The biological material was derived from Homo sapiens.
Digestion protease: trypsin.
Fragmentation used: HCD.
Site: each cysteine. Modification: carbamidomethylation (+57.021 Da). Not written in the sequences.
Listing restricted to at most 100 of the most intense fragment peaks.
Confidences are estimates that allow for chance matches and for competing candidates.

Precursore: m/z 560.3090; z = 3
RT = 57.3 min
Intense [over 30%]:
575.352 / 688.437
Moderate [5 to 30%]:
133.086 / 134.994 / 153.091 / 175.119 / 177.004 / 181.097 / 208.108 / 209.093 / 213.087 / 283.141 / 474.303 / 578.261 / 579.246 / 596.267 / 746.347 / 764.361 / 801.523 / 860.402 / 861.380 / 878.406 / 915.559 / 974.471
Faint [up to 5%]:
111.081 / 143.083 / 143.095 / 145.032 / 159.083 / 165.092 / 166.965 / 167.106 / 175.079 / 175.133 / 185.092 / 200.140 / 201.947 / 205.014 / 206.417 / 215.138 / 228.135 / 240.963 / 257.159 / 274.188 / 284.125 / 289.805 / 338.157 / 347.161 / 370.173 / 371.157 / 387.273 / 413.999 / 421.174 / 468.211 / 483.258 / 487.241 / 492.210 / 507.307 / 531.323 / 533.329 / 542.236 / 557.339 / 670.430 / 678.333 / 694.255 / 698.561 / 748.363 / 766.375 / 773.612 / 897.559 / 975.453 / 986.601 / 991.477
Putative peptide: QPPDASPANLLTSLVR - very strong, 99%
Modifications: none; Elemental formula: C73H123N21O24; Calculated mass: 1677.9050 Da; Bond coverage: 10 of 15; Protein: Nuclear receptor subfamily 4immunitygroup A member 1 (NR4A1, P22736); Species: Homo sapiens; Measured neutral mass: 1677.905 Da; Order not fixed by the main ion series: Q1-S6
Assignments: y1 = 175.119, y2 = 274.188, y3 = 387.273, y4 = 474.303, y5 = 575.352, y6 = 688.437, y7 = 801.523, y8 = 915.559, y9 = 986.601, b6 = 596.267, b8 = 764.361, b9 = 878.406, b10 = 991.477, y2-17 = 257.159, y5-18 = 557.339, y6-18 = 670.430, y8-18 = 897.559, y10-18(2+) = 533.329, b2-18 = 208.108, b2-17 = 209.093, b4-17 = 421.174, b5-17 = 492.210, b6-18 = 578.261, b6-17 = 579.246, b8-18 = 746.347, b9-18 = 860.402, b9-17 = 861.380, b10-17 = 974.471, internal SP = 185.092, internal NL-28 = 200.140, internal PD = 213.087, internal LT = 215.138, internal NL = 228.135, internal PAN = 283.141, internal PDA = 284.125, internal SPAN = 370.173, internal PDAS = 371.157, internal PPDAS = 468.211